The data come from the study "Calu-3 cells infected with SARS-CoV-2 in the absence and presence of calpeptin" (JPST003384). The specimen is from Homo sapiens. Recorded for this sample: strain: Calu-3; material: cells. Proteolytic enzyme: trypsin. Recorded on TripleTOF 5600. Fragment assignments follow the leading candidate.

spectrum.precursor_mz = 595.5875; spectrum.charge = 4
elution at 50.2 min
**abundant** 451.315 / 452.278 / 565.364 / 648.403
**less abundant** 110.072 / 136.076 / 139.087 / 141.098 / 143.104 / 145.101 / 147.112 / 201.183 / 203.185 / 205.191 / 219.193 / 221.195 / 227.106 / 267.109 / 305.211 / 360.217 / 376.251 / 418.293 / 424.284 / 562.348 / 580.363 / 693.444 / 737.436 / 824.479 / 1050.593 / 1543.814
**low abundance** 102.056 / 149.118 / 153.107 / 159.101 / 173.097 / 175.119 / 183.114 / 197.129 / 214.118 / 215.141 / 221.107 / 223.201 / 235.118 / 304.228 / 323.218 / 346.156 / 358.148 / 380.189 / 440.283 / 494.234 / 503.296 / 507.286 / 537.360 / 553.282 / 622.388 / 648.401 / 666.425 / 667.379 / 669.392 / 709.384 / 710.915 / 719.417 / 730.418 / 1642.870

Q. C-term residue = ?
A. Lysine, written K.

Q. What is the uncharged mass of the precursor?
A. 2378.321 Da, where the mass equals 4 times (m/z − 1.00728).

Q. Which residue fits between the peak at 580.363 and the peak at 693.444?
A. The interval measures 113.081 and matches leucine or isoleucine (L/I), residue mass 113.084.

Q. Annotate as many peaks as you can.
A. y1 +K[iTRAQ8plex] at 451.315; y2 +E at 580.363; y3 +L at 693.444; y4 +M at 824.479; y6 +PE at 1050.593; y10 at 1543.814; y11 +V at 1642.870; b1 +[iTRAQ8plex]-F at 452.278; b2 +L at 565.364; b3 +T at 666.425; b4 +A at 737.436; y2-H2O at 562.348; b3-H2O at 648.403; a1 at 424.284; a2 at 537.360; internal VN at 214.118; internal HP at 235.118; internal EH at 267.109; internal LEH at 380.189; internal NLEH at 494.234; imm(E) at 102.056; imm(H) at 110.072; whole tag at 305.211

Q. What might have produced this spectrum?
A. [iTRAQ8plex]-FLTAVNLEHPEMLEK[iTRAQ8plex]
Posterior probability: 99%